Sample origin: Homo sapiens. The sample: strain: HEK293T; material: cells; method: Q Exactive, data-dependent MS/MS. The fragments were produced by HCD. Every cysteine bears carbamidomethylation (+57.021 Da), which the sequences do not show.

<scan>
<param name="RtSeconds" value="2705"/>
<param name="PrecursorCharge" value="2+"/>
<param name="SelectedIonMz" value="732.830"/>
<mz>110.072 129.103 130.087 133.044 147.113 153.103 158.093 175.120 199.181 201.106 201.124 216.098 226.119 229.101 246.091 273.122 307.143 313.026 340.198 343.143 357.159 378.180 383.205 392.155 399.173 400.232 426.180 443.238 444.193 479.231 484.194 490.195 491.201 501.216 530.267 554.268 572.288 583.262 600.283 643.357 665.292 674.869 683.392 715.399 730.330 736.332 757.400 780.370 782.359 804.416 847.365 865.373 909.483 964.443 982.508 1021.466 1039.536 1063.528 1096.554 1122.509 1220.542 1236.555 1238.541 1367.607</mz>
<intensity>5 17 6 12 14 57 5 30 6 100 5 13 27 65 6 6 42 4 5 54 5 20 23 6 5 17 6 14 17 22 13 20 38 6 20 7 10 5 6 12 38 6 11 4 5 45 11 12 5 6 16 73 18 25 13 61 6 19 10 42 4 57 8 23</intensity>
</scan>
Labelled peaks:
| m/z | ion |
|---|---|
| 129.103 | y1-H2O |
| 130.087 | y1-NH3 |
| 133.044 | Imm-C(cam) |
| 147.113 | y1 |
| 201.106 | a2 |
| 216.098 | internal-NT |
| 229.101 | b2 |
| 246.091 | internal-MN |
| 273.122 | internal-NTG |
| 307.143 | y2 |
| 343.143 | b3 |
| 378.180 | y3 |
| 426.180 | b4-H2O |
| 444.193 | b4 |
| 479.231 | y4 |
| 484.194 | b5-NH3 |
| 501.216 | b5 |
| 572.288 | a6 |
| 583.262 | b6-NH3 |
| 600.283 | b6 |
| 665.292 | y6 |
| 736.332 | y7 |
| 782.359 | b8-H2O |
| 847.365 | y8-H2O |
| 865.373 | y8 |
| 964.443 | y9 |
| 1021.466 | y10 |
| 1122.509 | y11 |
| 1236.555 | y12 |
| 1367.607 | y13 |
Possible identities:
1. PMNTGVEAGETACK	0.99
Mods: only the fixed ones
Formula: C58H97N17O23S2
Share of listed intensity explained: 65%